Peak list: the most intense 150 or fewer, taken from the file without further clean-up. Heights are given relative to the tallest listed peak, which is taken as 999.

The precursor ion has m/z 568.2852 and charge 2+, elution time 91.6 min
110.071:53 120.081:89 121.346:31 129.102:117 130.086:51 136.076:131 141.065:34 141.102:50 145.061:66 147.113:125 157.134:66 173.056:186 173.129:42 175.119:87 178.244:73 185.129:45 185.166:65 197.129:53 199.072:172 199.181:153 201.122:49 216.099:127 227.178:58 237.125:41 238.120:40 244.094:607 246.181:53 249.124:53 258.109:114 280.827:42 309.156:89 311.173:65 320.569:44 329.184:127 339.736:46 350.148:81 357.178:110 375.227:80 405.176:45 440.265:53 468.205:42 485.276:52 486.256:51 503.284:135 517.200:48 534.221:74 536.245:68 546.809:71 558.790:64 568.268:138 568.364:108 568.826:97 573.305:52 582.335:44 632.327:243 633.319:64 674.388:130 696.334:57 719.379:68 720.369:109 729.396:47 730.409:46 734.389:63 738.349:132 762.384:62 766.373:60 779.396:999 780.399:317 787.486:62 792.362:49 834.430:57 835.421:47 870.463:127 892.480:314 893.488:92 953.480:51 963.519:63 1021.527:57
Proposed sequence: N[Deamidated]GAIFEQEVK, probability 95%
Modifications: deamidation on N1
Calculated monoisotopic mass: 1134.5557 Da
Cleavages seen: 8 of 9
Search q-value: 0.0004
Protein match: Small-subunit processome Utp12 domain-containing protein (CELE_F13H8.2, Q19433)
Species: Caenorhabditis elegans
Peak assignments: y1 +K 147.11; y2 +V 246.18; y3 +E 375.23; y4 +Q 503.28; y5 +E 632.33; y6 +F 779.40; y7 +I 892.48; y8 +A 963.52; b2 +N[Deamidated]G 173.06; b3 +A 244.09; b4 +I 357.18; y1-18 129.10; y1-17 130.09; y4-18 485.28; y4-17 486.26; a2 145.06; a3 216.10; a4 329.18; int AI-28 157.13; int AI 185.13; int EQ 258.11; int FEQ 405.18; int FEQE 534.22; Imm-F 120.08; y6 13C 780.40; y7 13C 893.49

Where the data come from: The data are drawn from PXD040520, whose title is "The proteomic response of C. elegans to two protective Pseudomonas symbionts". The sample was taken from Caenorhabditis elegans. About 1,500 worms per replicate were lysed with SDS/guanidinium buffer, sonicated with glass beads, reduced, alkylated and digested by SP3. Label-free DDA HCD nanoLC-MS/MS used a 2 h gradient on a 50 cm C18 column with an Orbitrap Fusion Lumos. Experimental condition: material: whole body; genotype: wild type; treatment: Escherichia coli OP50 (control); time: 12 h post L4 (young adult); medium: peptone-free medium plates. Proteins were digested with trypsin. Measured on Orbitrap Fusion Lumos (HCD).